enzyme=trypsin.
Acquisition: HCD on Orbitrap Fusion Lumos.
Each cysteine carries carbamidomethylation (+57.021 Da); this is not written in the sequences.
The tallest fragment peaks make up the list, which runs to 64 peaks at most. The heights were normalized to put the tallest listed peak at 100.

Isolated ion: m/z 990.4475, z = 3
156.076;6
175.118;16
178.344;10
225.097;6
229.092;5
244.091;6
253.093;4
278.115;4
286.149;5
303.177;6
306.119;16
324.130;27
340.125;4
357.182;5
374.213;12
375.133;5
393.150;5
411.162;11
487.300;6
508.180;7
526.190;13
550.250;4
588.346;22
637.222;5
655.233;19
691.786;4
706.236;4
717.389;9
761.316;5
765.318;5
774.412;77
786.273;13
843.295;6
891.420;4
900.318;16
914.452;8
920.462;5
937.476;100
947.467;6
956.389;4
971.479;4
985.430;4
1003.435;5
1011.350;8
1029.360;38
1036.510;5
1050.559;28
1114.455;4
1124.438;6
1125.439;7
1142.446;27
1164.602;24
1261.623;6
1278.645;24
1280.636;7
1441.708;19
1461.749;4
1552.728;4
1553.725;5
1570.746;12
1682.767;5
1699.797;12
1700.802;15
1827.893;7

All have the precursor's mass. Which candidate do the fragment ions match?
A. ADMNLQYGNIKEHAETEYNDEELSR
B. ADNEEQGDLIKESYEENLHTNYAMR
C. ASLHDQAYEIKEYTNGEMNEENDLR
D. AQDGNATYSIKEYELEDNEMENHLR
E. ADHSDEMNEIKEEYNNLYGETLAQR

Selected: E, ADHSDEMNEIKEEYNNLYGETLAQR. Matched b and y ions by option: 1 for A, 1 for B, 1 for C, 1 for D and 24 for E.

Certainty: near certain, 99%
Fragment annotation:
937.476 y(8)
774.412 y(7)
1029.360 b(9)
1050.559 y(9)
324.130 b(3)
1142.446 b(10)
1164.602 y(10)
1278.645 y(11)
588.346 y(5)
1441.708 y(12)
655.233 b(6)
306.119 b(3)-18
175.118 y(1)
900.318 b(8)
1700.802 y(14)+i
526.190 b(5)
786.273 b(7)
1699.797 y(14)
1570.746 y(13)
374.213 y(3)
411.162 b(4)
717.389 y(6)
1011.350 b(9)-18
914.452 y(15)^2
1125.439 b(10)-18+i
508.180 b(5)-18
1827.893 y(15)
487.300 y(4)
1124.438 b(10)-18
225.097 internal-HS
1261.623 y(11)-17
244.091 internal-NE
303.177 y(2)
375.133 internal-EMN
286.149 y(2)-17
637.222 b(6)-18
393.150 b(4)-18
1553.725 y(13)-17
229.092 internal-NN
1682.767 y(14)-17
691.786 b(12)-17^2
1114.455 a(10)
253.093 internal-DH
550.250 internal-KEEY
340.125 internal-DHS
1552.728 y(13)-18
278.115 internal-YN